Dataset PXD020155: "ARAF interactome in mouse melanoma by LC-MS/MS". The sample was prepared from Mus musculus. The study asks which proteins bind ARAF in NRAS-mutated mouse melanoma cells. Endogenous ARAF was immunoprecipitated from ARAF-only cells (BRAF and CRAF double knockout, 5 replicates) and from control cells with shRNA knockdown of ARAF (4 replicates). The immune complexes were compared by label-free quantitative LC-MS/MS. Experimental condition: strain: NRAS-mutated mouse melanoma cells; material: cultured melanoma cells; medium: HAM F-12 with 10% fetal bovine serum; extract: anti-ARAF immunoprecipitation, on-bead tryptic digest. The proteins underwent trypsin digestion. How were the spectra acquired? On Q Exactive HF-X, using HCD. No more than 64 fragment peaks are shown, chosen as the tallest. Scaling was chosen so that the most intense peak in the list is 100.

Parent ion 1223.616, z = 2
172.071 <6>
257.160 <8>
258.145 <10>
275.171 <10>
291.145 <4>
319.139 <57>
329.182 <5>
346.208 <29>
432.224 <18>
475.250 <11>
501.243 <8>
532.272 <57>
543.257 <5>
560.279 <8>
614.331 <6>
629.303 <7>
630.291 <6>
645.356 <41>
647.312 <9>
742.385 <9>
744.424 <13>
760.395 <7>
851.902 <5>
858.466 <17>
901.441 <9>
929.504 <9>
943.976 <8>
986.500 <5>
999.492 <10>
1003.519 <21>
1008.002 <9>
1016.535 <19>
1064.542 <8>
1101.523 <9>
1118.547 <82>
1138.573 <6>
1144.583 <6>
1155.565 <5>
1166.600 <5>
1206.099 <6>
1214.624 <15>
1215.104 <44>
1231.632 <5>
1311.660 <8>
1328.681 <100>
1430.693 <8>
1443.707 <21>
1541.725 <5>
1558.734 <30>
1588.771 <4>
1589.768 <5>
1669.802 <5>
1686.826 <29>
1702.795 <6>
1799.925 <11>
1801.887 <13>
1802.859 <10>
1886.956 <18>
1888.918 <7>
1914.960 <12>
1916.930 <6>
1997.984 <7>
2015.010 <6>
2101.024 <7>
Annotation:
* 172.071 = b(2)
* 257.160 = y(2)-H2O
* 258.145 = y(2)-NH3
* 275.171 = y(2)
* 291.145 = a(3)
* 319.139 = b(3)
* 329.182 = y(3)-NH3
* 346.208 = y(3)
* 432.224 = b(4)
* 475.250 = y(4)
* 532.272 = y(5)
* 543.257 = b(5)-NH3
* 560.279 = b(5)
* 629.303 = b(6)-H2O
* 630.291 = b(6)-NH3
* 645.356 = y(6)
* 647.312 = b(6)
* 742.385 = b(7)-H2O
* 744.424 = y(7)
* 760.395 = b(7)
* 851.902 = b(16)(2+)
* 858.466 = y(8)
* 901.441 = b(17)(2+)
* 929.504 = y(9)
* 943.976 = y(18)(2+)
* 986.500 = b(19)(2+)
* 1003.519 = b(9)
* 1008.002 = y(19)(2+)
* 1016.535 = y(10)
* 1064.542 = y(20)(2+)
* 1101.523 = b(10)-NH3
* 1118.547 = b(10)
* 1144.583 = y(11)
* 1166.600 = y(22)(2+)
* 1214.624 = parent-H2O(2+)
* 1215.104 = parent-NH3(2+)
* 1231.632 = y(12)
* 1311.660 = y(13)-NH3
* 1328.681 = y(13)
* 1430.693 = b(13)
* 1443.707 = y(14)
* 1541.725 = y(15)-NH3
* 1558.734 = y(15)
* 1588.771 = b(15)
* 1589.768 = b(15) 13C
* 1669.802 = y(16)-NH3
* 1686.826 = y(16)
* 1702.795 = b(16)
* 1799.925 = y(17)
* 1801.887 = b(17)
* 1886.956 = y(18)
* 1914.960 = b(18)
* 1997.984 = y(19)-NH3
* 2015.010 = y(19)
* 2101.024 = b(20)
Possible peptides:
1. NGFIQSLKDDPSQSANVLGEAQK (0.99)
Modifications: none | Calculated monoisotopic mass: 2445.2136 Da | Cleavages seen: 21 of 22 | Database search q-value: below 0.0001 | Protein: Immunoglobulin G-binding protein A (spa, P38507) | Location: 62-84 | Measured neutral mass: 2445.217 Da